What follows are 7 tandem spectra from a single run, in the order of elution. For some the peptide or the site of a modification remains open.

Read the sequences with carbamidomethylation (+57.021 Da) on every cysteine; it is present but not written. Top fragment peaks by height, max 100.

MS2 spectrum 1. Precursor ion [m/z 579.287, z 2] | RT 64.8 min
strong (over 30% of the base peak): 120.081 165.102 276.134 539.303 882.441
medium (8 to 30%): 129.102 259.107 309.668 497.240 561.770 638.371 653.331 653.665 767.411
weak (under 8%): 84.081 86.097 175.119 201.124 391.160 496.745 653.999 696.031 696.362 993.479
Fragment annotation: 175.119 (y1+ +R), 539.303 (y5+), 638.371 (y6+ +V), 767.411 (y7+ +E), 882.441 (y8+ +D), 276.134 (b2+ +FQ), 391.160 (b3+ +D), 993.479 (y9-NH3+), 496.745 (y9-H2O++), 497.240 (y9-NH3++), 259.107 (b2-NH3+), 86.097 (Imm-L/I), 120.081 (Imm-F)
ID: FQDEVGGHLR
Estimated probability: 50%
Not ruled out: FQDEVGGHIR (confidence 50%)
I/L variants: identical fragment masses.

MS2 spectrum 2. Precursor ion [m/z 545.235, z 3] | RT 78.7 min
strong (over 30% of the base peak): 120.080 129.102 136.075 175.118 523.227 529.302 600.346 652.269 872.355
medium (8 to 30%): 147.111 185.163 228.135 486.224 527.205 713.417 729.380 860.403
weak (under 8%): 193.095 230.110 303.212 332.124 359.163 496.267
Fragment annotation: 175.118 (y1+ +R), 523.227 (y4+ +SCT), 652.269 (y5+ +E), 872.355 (y7+ +GY), 230.110 (b2+ +TQ), 486.224 (b4+ +QQ), 120.080 (Imm-F), 136.075 (Imm-Y)
ID: TQQQFEGYESCTR
Estimated probability: 99%
Not ruled out: none
Formula: C67H100N20O26S
Monoisotopic mass: 1632.6838 Da
Share of listed intensity explained: 57%
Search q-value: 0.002

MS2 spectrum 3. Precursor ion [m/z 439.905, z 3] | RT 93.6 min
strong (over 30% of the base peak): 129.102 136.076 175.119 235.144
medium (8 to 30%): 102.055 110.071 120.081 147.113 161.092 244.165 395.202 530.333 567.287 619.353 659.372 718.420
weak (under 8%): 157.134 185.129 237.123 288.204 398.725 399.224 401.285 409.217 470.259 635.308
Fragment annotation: 175.119 (y1+ +R), 288.204 (y2+ +I), 401.285 (y3+ +L), 530.333 (y4+ +E), 659.372 (y5+ +E), 102.055 (Imm-E)
ID: DKAGLSSEELIR
Estimated probability: 90%
Not ruled out: none
Formula: C55H96N16O21
Monoisotopic mass: 1316.6936 Da
Share of listed intensity explained: 27%
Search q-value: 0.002

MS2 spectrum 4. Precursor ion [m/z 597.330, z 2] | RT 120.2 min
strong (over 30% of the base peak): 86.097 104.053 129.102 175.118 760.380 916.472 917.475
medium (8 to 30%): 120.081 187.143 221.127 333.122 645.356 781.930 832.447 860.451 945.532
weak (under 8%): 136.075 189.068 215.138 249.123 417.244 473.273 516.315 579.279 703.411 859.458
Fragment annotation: 175.118 (y1+ +R), 703.411 (y6+), 832.447 (y7+ +E), 945.532 (y8+ +L), 473.273 (y8++), 249.123 (b2+ +FT), 221.127 (a2+), 86.097 (Imm-L/I), 120.081 (Imm-F)
ID: FTLEDTLAKR
Estimated probability: 90%
Not ruled out: none
Formula: C53H88N14O17
Monoisotopic mass: 1192.6452 Da
Share of listed intensity explained: 23%
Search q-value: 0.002

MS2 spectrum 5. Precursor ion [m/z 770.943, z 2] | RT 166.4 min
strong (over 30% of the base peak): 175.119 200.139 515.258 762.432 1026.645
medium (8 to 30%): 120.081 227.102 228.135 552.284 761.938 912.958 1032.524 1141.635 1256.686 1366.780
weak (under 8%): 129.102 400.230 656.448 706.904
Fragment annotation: 175.119 (y1+ +R), 656.448 (y6+), 1026.645 (y9+ +LQE), 1256.686 (y11+ +DD), 706.904 (y12++ +R), 400.230 (b3+ +KRD), 515.258 (b4+ +D), 1366.780 (b12+), 761.938 (prec-H2O++), 762.432 (prec-NH3++)
ID: KRDDLQEAIALLR
Estimated probability: 99%
Not ruled out: none
Formula: C66H117N21O21
Monoisotopic mass: 1539.8733 Da
Share of listed intensity explained: 67%
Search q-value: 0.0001

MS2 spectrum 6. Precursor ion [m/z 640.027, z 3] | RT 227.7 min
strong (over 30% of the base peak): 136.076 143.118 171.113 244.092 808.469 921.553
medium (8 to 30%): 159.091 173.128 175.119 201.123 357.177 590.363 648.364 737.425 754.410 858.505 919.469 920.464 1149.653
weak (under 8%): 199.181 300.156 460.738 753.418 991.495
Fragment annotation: 175.119 (y1+ +R), 590.363 (y5+), 737.425 (y6+ +F), 808.469 (y7+ +A), 921.553 (y8+ +I), 1149.653 (y10+ +DI), 753.418 (y13++ +NEL), 171.113 (b2+ +GL), 300.156 (b3+ +E), 143.118 (a2+), 173.128 (internal SL-CO), 201.123 (internal SL), 244.092 (internal NE), 357.177 (internal ELN)
ID: GLELNELDIIAFSSLKR
Estimated probability: 99%
Not ruled out: none
Formula: C86H144N22O27
Monoisotopic mass: 1917.0571 Da
Share of listed intensity explained: 75%
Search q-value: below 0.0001

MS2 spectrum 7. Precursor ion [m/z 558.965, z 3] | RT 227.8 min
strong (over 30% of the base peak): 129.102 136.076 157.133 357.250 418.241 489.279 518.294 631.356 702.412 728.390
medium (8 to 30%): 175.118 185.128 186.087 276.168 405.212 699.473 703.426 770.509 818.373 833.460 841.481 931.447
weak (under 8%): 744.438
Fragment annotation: 175.118 (y1+ +R), 418.241 (y4+ +GVS), 489.279 (y5+ +A), 631.356 (y7+ +AA), 744.438 (y8+ +L), 186.087 (b2+ +GQ), 818.373 (b7+), 931.447 (b8+ +L), 157.133 (internal LA-CO), 185.128 (internal LA)
ID: GQEQFLDLLAAAGVSR
Estimated probability: 90%
Not ruled out: none
Formula: C73H119N21O24
Monoisotopic mass: 1673.8737 Da
Share of listed intensity explained: 49%
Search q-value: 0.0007

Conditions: The sample analysed here came from Pseudomonas putida KT2440. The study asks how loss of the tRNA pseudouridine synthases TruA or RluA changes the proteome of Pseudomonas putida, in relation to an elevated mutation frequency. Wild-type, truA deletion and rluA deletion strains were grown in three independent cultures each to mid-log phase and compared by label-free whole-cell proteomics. Cleaved with trypsin. Mass spectrometer used: LTQ Orbitrap XL.